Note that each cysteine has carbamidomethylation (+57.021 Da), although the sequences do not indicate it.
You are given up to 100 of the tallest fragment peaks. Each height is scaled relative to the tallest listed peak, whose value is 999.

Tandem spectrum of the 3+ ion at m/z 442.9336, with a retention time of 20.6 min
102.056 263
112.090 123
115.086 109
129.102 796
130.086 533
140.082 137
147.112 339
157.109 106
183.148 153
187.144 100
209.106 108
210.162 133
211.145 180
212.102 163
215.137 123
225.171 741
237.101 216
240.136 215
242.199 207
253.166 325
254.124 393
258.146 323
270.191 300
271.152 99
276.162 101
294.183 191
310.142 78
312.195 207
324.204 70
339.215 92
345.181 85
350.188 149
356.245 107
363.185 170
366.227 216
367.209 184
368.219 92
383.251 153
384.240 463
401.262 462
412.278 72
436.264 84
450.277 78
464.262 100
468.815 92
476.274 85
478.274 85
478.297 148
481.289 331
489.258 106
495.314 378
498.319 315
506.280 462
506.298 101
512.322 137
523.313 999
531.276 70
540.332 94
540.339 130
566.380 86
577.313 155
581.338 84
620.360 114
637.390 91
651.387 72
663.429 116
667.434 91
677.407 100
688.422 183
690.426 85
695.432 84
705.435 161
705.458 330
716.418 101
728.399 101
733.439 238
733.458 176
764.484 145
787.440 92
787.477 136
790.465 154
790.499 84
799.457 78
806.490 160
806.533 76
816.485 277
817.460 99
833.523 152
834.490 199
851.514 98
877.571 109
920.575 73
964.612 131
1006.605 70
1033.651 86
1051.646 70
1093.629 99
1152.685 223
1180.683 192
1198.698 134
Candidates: {"RLNRPLTLSEK": "99%"}
Precursor mass error: +0.8 ppm
Intensity explained: 41%
Bond coverage: 9 of 10
Protein: Aconitate hydratase, mitochondrial (Aco2, Q99KI0)
Residues: 58-68
Protein's organism: Mus musculus
Neutral mass: 1325.779 Da
Stretches of unproven order: R1-L2
Fragment assignments: 102.056 is imm. E, 129.102 is y1-H2O, 130.086 is y1-NH3, 147.112 is y1, 242.199 is a2, 253.166 is b2-NH3, 258.146 is y2-H2O, 270.191 is b2, 345.181 is y3-H2O, 356.245 is a3, 363.185 is y3, 366.227 is b3-H2O, 367.209 is b3-NH3, 384.240 is b3, 476.274 is y4, 481.289 is int LNRP, 523.313 is b4-NH3, 540.339 is b4, 577.313 is y5, 620.360 is b5-NH3, 637.390 is b5, 733.439 is b6-NH3, 833.523 is b7-H2O, 834.490 is b7-NH3, 851.514 is b7, 964.612 is b8, 1051.646 is b9, 1152.685 is y10-H2O, 1180.683 is b10

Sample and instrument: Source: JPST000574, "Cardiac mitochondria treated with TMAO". Organism: Mus musculus. Sample details: run type: fraction series; material: cardiac mitochondria; extract: SDS-PAGE in-gel tryptic digest. Protease for the digest: trypsin. These spectra were measured on TripleTOF 5600.